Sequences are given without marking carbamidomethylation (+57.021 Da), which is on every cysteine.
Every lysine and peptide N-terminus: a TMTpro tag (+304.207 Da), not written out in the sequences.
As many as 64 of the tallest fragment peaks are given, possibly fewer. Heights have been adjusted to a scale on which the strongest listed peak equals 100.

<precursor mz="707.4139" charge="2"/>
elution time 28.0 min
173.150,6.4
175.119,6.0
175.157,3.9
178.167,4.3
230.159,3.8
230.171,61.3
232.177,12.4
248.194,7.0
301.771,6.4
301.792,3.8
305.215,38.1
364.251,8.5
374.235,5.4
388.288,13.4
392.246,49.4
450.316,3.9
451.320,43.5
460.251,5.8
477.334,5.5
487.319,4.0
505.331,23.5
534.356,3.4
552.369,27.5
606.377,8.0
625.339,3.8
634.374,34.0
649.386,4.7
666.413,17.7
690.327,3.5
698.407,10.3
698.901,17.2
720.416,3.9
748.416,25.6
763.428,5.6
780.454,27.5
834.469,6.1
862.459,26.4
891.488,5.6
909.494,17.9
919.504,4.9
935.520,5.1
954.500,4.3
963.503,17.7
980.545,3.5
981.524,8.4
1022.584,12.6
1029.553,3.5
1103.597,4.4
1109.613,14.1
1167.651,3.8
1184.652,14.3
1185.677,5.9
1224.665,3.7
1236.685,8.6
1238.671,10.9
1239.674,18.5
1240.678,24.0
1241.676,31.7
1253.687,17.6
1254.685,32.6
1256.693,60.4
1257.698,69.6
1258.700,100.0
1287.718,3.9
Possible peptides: {"SLENNTK": "99%"}
Share of listed intensity explained: 42%
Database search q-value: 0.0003
Fragment ions:
y1 +K 451.320
y2 +T 552.369
y3 +N 666.413
y4 +N 780.454
y5 +E 909.494
y6 +L 1022.584
b1 +S 392.246
b2 +L 505.331
b3 +E 634.374
b4 +N 748.416
b5 +N 862.459
b6 +T 963.503
y2-H2O 534.356
y3-NH3 649.386
y4-NH3 763.428
y5-H2O 891.488
b2-H2O 487.319
a1 364.251
a2 477.334
a3 606.377
a4 720.416
a5 834.469
precursor-H2O++ 698.407
precursor-NH3++ 698.901
intact tag 305.215

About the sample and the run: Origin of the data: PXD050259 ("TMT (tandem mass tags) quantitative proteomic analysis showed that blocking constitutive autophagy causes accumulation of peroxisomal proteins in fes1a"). The sample originates from Arabidopsis thaliana. Conditions of this sample: material: seedlings; medium: MS solid medium. Digestion protease: trypsin. The fragmentation method was HCD, and the measurements were made on Q Exactive HF.